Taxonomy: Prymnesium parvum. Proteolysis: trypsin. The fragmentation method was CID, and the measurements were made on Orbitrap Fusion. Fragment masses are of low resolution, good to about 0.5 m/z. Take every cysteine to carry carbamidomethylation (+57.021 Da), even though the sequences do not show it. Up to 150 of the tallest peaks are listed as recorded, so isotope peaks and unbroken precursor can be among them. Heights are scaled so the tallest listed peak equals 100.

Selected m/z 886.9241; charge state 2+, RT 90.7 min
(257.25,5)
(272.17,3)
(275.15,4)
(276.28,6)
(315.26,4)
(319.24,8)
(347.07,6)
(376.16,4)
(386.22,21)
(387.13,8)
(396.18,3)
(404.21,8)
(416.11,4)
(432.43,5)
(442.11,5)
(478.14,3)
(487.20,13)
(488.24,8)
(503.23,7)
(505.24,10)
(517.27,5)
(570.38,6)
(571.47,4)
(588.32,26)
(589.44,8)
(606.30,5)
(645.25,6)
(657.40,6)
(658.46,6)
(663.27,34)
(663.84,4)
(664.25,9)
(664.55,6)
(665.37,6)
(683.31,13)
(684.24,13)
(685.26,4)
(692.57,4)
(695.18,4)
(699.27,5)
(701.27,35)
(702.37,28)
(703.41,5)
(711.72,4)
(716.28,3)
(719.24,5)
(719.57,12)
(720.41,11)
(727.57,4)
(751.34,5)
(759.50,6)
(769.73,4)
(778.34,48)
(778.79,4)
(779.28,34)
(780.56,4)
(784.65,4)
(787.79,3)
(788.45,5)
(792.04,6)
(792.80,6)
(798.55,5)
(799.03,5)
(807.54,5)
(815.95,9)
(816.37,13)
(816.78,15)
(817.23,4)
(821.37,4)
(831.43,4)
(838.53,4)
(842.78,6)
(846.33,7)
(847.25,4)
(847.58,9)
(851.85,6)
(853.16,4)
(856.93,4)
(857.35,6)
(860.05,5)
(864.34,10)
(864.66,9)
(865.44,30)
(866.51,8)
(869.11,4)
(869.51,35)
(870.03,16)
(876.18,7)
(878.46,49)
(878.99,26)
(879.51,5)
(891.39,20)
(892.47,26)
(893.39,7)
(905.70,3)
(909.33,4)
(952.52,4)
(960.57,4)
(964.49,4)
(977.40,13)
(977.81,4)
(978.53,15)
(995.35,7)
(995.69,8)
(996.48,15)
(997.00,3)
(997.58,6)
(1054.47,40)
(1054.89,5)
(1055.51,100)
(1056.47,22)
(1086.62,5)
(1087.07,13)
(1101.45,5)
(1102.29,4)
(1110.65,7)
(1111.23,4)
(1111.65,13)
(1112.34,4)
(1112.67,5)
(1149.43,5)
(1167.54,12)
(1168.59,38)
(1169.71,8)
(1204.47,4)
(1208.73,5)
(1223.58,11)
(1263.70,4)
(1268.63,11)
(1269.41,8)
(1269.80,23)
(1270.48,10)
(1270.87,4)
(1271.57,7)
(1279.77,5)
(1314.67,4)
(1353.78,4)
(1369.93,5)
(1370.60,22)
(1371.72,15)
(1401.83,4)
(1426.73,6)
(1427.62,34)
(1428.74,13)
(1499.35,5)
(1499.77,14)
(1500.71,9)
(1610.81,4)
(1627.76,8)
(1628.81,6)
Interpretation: AAGFGTTLYLDCVEQK - very high
Modifications: only the fixed ones | Precursor mass error: -6.4 ppm | Share of listed intensity explained: 26% | Bond coverage: 10 of 15 | Protein match: Branched-chain-amino-acid transaminase (AB1Y20_004590, A0AB34IZP2) | Location: 257-272 | Species: Prymnesium parvum
What each peak is:
m/z 275.15: y2
m/z 503.23: y4
m/z 663.27: y5
m/z 778.34: y6
m/z 891.39: y7
m/z 1054.47: y8
m/z 1167.54: y9
m/z 1268.63: y10
m/z 1426.73: y12
m/z 815.95: y14++
m/z 347.07: b4
m/z 505.24: b6
m/z 606.30: b7
m/z 719.57: b8
m/z 995.69: b10
m/z 1110.65: b11
m/z 1270.48: b12
m/z 645.25: y5-H2O
m/z 487.20: b6-H2O
m/z 588.32: b7-H2O
m/z 701.27: b8-H2O
m/z 864.34: b9-H2O
m/z 977.40: b10-H2O
m/z 319.24: a4
m/z 376.16: a5
m/z 386.22: b5-H2O or y3-H2O
m/z 404.21: y3 or b5
m/z 589.44: b7-H2O isotope